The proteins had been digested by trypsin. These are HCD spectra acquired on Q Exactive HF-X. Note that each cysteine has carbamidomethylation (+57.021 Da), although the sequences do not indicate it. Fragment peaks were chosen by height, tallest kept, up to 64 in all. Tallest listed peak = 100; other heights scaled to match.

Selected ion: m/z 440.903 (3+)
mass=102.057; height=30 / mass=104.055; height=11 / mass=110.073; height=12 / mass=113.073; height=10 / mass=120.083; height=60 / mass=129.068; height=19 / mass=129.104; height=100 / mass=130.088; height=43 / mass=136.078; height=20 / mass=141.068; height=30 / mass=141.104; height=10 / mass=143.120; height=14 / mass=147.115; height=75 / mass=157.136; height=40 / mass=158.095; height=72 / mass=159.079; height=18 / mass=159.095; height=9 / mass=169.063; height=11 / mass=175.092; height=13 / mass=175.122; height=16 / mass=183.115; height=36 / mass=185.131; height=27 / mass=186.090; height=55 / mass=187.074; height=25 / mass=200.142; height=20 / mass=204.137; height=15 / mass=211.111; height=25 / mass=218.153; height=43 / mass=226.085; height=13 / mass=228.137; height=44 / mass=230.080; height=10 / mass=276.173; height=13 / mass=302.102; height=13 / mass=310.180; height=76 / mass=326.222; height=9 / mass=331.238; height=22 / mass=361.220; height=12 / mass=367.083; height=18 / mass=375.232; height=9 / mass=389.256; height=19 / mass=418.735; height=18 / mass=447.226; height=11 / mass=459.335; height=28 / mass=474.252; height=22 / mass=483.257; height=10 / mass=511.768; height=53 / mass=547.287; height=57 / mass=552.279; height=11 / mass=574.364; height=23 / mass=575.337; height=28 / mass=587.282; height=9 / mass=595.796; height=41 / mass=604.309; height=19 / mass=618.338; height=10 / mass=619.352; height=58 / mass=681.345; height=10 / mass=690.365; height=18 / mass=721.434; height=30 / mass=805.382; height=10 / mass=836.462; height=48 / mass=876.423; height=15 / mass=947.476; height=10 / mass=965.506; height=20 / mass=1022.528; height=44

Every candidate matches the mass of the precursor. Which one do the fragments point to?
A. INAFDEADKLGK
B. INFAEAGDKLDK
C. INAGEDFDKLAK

The answer is C, INAGEDFDKLAK.

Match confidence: 0.99
Fragment ions: 102.06 is Imm-E | 120.08 is Imm-F | 129.07 is internal-AG | 129.10 is y1-H2O | 130.09 is y1-NH3 | 147.12 is y1 | 157.14 is internal-LA-CO | 158.10 is internal-NA-CO | 159.08 is internal-GE-CO | 169.06 is internal-GE-H2O | 185.13 is internal-LA | 186.09 is internal-NA | 187.07 is internal-GE | 200.14 is a2 | 211.11 is b2-NH3 | 218.15 is y2 | 228.14 is b2 | 302.10 is internal-GED | 331.24 is y3 | 361.22 is y6++ | 418.74 is y7++ | 459.34 is y4 | 474.25 is y8-H2O++ | 483.26 is y8++ | 511.77 is y9++ | 547.29 is y10++ | 552.28 is b10++ | 574.36 is y5 | 595.80 is y11-NH3++ | 604.31 is y11++ | 721.43 is y6 | 836.46 is y7 | 965.51 is y8 | 1022.53 is y9